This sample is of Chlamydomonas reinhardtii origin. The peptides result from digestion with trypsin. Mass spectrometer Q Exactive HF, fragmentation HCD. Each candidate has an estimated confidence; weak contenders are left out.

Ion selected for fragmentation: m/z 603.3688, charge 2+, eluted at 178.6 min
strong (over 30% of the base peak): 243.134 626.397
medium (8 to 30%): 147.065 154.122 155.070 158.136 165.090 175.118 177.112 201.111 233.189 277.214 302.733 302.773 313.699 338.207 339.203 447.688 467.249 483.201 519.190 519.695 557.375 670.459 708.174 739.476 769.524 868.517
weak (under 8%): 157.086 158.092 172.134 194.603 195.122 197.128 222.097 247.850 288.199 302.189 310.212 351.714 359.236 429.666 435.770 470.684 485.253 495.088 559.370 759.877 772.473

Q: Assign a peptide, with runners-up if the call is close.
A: [Gln->pyro-Glu]-QILELPVAAIR
Probability correct: 0.99

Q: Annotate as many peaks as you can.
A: y1 (175.118) | y2 (288.199) | y3 (359.236) | y6 (626.397) | y6²⁺ (313.699) | y7 (739.476) | y8 (868.517) | b3 (338.207) | b4 (467.249) | y1-NH3 (158.092) | a2 (197.128) | a3 (310.212) | int. PVAA (339.203)

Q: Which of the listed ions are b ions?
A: b3 and b4.

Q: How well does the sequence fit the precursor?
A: Taking 603.3663 as the calculated m/z, the error equals +4.2 ppm.